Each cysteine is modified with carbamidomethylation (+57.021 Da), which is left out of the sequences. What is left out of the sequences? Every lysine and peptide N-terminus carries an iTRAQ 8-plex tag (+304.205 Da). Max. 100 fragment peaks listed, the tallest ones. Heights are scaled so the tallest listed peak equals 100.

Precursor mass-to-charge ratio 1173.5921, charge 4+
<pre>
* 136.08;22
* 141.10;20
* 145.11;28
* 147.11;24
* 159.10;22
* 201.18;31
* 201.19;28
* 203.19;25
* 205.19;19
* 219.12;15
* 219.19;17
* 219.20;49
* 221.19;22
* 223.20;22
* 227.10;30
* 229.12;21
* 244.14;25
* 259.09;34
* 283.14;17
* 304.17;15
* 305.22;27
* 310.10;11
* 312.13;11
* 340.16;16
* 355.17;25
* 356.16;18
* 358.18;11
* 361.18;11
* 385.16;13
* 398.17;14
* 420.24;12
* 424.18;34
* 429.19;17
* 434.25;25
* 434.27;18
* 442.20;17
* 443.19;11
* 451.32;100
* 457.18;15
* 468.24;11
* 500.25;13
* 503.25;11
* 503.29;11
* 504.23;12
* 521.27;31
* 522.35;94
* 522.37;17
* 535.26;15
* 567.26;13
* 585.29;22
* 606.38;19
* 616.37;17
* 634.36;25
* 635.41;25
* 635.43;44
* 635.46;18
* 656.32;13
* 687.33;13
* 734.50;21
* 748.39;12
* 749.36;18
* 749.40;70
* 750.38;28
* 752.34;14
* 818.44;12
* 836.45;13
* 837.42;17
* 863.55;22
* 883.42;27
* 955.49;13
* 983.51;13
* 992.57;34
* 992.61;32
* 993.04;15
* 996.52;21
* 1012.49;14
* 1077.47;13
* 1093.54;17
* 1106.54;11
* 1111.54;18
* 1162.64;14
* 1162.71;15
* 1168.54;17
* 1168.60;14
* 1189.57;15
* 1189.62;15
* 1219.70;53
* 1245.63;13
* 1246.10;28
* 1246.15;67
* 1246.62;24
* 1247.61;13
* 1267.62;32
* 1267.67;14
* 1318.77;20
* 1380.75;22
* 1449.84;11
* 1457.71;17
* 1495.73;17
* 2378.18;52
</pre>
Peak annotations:
- internal SFY, 398.17
- b1, 434.25
- y1, 451.32
- y2, 522.35
- a3, 606.38
- b3-H2O, 616.37
- y3, 635.43
- y4, 734.50
- b4, 749.40
- b5, 836.45
- y5, 863.55
- b6, 983.51
- y6, 992.61
- b13(2+), 993.04
- b7-H2O, 1093.54
- b7, 1111.54
- y8, 1162.71
- b8, 1168.60
- b16(2+), 1189.62
- y9, 1219.70
- b17(2+), 1246.15
- b9, 1267.67
- y10, 1318.77
- b10, 1380.75
- y11, 1449.84
- b21-H2O(2+), 1457.71
- b11, 1495.73
- b16, 2378.18
Match: ESIN[Deamidated]SFQGVLDGKYDDLPEQSFYMVGGIEEVIAK, high
Mods: deamidation on N4 | Formula: C190[13C]21H328N47[15N]3O67S | Calculated monoisotopic mass: 4690.4132 Da | Backbone bonds with an ion: 22 of 33 | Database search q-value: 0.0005 | Neutral mass: 4690.339 Da | Order not shown by the fragments: S2-N4, G12-K13, Y14-D16, P18-Y23, G27-I28

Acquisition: The sample material stems from Arachis hypogaea. The sample: run type: fraction series; material: shell; extract: high-pH reversed-phase peptide fraction; itraq channels: mixed treatment conditions. The digestion used trypsin. These spectra were measured on TripleTOF 5600.